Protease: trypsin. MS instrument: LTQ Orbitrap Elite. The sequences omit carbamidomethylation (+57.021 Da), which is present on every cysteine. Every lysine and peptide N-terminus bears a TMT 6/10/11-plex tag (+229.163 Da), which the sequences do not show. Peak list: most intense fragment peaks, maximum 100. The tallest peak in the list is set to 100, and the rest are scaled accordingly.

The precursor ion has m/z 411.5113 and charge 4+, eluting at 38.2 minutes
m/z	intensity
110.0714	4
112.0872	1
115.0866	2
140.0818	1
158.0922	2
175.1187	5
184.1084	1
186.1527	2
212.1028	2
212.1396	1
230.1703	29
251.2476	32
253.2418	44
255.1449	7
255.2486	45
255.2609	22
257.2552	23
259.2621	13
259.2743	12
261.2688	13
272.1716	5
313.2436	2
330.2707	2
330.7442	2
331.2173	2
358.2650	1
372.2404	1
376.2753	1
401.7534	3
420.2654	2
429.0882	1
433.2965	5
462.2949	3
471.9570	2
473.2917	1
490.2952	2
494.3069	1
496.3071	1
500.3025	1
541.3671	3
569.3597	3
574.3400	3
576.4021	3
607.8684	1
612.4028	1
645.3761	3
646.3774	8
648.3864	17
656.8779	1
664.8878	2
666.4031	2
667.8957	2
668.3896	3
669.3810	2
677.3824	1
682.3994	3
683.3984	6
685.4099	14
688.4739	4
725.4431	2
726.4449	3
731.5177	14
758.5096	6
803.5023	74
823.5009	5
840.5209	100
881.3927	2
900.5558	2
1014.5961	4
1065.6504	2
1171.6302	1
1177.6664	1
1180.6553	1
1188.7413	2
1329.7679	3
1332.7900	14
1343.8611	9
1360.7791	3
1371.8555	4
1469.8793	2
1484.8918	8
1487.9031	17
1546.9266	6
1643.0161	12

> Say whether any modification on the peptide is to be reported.
No modifications to list.

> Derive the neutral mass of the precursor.
Take the m/z, subtract 1.00728, multiply what remains by 4, and you get 1642.016 Da.

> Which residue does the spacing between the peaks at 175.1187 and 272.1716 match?
The gap comes to 97.0529. The residue that fits is proline (P), residue mass 97.0528.

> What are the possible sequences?
* TKDPNKPR (confidence 0.99)

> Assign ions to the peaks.
y5 at 840.5209; b3 at 803.5023; whole tag at 230.1703; p at 1643.0161; a6 at 1343.8611; y2-NH3 at 255.1449; y2 at 272.1716; y5-NH3 at 823.5009; y1 at 175.1187; b5 at 1014.5961; b6 at 1371.8555; b2 at 688.4739; int. PNK at 569.3597; y4-NH3 at 726.4449; b4 at 900.5558; b1 at 331.2173; y1-NH3 at 158.0922; R-NH3 immonium at 112.0872; y4 2+ at 372.2404; y3-NH3 at 612.4028